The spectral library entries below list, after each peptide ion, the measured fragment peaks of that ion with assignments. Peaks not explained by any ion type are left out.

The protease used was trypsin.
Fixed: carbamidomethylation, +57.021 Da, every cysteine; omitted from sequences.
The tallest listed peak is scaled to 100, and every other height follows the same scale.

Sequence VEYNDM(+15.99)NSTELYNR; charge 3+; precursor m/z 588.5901
[136.076, 100] (Y immonium);[175.119, 35] (y1);[201.123, 48] (a2);[229.118, 18] (b2);[289.163, 11] (y2);
[452.225, 43] (y3);[565.309, 51] (y4);[694.351, 44] (y5);[795.409, 54] (y6)
Chance of being right: 0.99